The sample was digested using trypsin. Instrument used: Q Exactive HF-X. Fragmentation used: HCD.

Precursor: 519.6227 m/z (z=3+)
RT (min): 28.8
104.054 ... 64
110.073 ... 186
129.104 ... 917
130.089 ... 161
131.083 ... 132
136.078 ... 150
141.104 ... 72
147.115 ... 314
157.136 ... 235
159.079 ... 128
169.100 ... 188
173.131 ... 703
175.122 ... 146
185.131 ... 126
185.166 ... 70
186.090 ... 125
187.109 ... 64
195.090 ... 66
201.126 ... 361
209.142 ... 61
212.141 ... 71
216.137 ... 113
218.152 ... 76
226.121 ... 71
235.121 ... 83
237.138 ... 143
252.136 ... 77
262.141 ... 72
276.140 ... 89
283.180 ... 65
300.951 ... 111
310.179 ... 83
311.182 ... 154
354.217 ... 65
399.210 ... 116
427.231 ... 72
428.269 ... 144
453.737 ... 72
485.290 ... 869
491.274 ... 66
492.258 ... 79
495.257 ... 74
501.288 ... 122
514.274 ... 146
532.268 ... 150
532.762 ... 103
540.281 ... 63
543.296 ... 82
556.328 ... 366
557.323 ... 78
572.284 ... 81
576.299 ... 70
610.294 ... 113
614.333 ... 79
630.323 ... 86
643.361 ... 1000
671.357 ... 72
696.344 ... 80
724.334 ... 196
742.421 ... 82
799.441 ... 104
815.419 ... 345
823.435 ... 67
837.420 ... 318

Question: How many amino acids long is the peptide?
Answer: 17 residues long.

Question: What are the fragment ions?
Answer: 175.122: y1+ +R | 428.269: y4+ +GPV | 485.290: y5+ +G | 556.328: y6+ +A | 643.361: y7+ +S | 742.421: y8+ +V | 799.441: y9+ +G | 276.140: b2+ +M(ox)K | 543.296: b5+ +PAV | 614.333: b6+ +A | 671.357: b7+ +G | 815.419: b9+ +SG | 354.217: y3-NH3+ | 212.141: b2-CH4SO+ | 399.210: b9-H2O++ | 492.258: b11-H2O++ | 186.090: int AGG | 104.054: M immonium

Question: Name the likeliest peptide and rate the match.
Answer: M(ox)KPAVAGSGVSAGGPVR
Probability correct: 98%

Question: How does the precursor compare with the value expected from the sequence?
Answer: Compared with the calculated m/z (519.6120), the error amounts to +20.7 ppm.

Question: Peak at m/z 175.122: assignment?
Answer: m/z: 175.122 | Ion: y1+ | Description: the last residue (R), charge 1+

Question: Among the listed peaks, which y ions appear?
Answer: y1, y4, y5, y6, y7, y8 and y9.

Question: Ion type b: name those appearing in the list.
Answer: b2, b5, b6, b7 and b9.